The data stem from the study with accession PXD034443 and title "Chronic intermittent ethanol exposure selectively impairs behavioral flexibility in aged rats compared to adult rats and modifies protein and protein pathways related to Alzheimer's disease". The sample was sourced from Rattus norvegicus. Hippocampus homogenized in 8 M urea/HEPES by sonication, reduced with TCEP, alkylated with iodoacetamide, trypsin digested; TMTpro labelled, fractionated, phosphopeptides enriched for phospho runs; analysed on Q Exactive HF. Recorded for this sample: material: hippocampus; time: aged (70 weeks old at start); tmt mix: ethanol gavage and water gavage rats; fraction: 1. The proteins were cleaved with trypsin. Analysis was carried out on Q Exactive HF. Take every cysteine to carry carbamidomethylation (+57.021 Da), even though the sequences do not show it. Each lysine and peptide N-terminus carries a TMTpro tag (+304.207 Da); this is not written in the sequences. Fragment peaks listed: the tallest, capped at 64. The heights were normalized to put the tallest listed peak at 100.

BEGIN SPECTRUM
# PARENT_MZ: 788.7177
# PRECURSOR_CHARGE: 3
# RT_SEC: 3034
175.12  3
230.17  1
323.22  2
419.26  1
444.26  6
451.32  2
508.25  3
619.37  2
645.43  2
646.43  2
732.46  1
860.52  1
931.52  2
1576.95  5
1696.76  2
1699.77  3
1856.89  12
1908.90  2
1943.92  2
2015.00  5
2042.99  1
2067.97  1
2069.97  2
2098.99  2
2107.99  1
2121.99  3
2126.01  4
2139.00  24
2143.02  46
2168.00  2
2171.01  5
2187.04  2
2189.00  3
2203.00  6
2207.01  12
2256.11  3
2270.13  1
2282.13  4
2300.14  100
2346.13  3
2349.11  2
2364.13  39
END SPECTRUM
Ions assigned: 175.12: y(1) | 444.26: y(4)-CH4SO | 508.25: y(4) | 619.37: b(4) | 732.46: b(5) | 860.52: b(7) | 1856.89: b(19) | 1908.90: y(22)-CH4SO | 1943.92: b(20) | 2015.00: a(21) | 2042.99: b(21) | 2364.13: precursor
Matches: {"SGLGLGAASGSTSGSGPADSVM[+15.9949]R with a sodium ion in place of a proton (+21.982 Da); the site is not settled": 0.40}
Precursor neutral mass: 2363.131 Da